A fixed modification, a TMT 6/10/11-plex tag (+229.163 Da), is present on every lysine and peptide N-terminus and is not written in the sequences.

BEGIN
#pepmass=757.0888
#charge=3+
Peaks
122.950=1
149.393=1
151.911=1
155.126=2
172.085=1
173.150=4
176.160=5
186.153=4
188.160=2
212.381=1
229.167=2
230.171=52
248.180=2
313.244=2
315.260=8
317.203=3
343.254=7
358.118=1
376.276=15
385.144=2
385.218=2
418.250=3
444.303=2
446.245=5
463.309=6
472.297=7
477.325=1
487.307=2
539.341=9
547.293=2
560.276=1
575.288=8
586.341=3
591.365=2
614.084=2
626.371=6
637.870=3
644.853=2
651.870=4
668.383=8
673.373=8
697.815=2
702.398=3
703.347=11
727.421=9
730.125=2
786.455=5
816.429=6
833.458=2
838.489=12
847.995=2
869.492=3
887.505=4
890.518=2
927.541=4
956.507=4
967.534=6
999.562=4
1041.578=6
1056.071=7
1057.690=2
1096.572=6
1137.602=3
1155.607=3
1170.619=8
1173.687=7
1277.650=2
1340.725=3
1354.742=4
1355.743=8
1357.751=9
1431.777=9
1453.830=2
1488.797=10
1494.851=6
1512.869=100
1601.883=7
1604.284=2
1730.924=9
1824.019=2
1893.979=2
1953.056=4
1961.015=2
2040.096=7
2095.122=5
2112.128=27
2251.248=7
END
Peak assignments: 376.28 = y1; 539.34 = y2; 668.38 = y3; 838.49 = y5; 967.53 = y6; 1096.57 = y7; 1453.83 = y8; 727.42 = y8++; 848.00 = y10++; 1824.02 = y11; 1953.06 = y12; 317.20 = b1; 446.25 = b2; 575.29 = b3; 703.35 = b4; 816.43 = b5; 1173.69 = b6; 651.87 = b7++; 1431.78 = b8; 1488.80 = b9; 1601.88 = b10; 1730.92 = b11; 1893.98 = b12; 418.25 = a2; 547.29 = a3; 673.37 = internal KEEG; 230.17 = whole tag
Peptide candidates: {"SEEQLKEEGIEYK": "secure, 99%"}
Calculated monoisotopic mass: 2268.2458 Da; Matched intensity: 40%; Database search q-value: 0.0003; Protein match: Dihydrolipoyl dehydrogenase, mitochondrial (DLD, P49819); Species: Canis lupus; Neutral mass: 2268.245 Da

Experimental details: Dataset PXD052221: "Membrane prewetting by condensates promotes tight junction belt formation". Sample species: Canis lupus familiaris. Conditions of this sample: strain: MDCK-II. The peptides result from digestion with trypsin. For these measurements the instrument was Orbitrap Fusion Lumos.